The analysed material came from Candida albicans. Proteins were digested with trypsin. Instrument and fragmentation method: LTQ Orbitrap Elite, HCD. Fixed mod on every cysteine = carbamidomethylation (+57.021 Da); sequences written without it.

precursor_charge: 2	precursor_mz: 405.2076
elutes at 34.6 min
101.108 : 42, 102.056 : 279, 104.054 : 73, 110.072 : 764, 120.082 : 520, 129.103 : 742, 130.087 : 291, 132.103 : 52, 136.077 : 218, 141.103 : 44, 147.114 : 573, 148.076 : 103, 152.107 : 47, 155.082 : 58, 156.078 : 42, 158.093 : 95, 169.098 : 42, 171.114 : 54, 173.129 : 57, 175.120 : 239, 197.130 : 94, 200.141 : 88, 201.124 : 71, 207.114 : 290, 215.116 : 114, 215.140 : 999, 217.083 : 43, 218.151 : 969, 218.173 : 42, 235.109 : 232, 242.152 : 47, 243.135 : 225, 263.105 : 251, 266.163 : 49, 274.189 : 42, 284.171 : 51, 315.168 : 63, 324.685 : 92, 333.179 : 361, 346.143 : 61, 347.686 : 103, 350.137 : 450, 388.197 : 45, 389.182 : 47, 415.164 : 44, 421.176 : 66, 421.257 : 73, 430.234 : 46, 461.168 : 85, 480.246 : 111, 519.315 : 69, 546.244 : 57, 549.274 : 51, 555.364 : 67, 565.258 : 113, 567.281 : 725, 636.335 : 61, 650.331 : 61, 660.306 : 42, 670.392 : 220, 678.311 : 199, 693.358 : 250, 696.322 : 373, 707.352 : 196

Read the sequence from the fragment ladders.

The 2+ precursor ion, m/z 405.2076, has neutral mass 808.401 Da.

The y ions, taken from the C-terminus, build up from water plus a proton (19.018):
y1 147.114: +128.096 = K
y2 218.151: +71.037 = A
y3 333.179: +115.028 = D
y4 480.246: +147.067 = F
y5 567.281: +87.035 = S
y6 696.322: +129.041 = E
End of the y ladder to MH+: 113.09 = L/I

We match the spectrum to LESFDAK, calculated mass 808.397 Da. The steps do not tell L from I, so the letters chosen there are not shown by the ladders.

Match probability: 0.99
Peaks accounted for: 101.108 -> immonium K; 102.056 -> immonium E; 120.082 -> immonium F; 129.103 -> y(1)-H2O; 130.087 -> y(1)-NH3; 147.114 -> y(1); 200.141 -> y(2)-H2O; 201.124 -> y(2)-NH3; 207.114 -> int(SF-CO); 215.140 -> a(2); 217.083 -> int(ES); 218.151 -> y(2); 235.109 -> int(SF); 243.135 -> b(2); 263.105 -> int(FD); 315.168 -> y(3)-H2O; 333.179 -> y(3); 350.137 -> int(SFD); 421.176 -> int(SFDA); 480.246 -> y(4); 549.274 -> y(5)-H2O; 567.281 -> y(5); 678.311 -> y(6)-H2O; 696.322 -> y(6)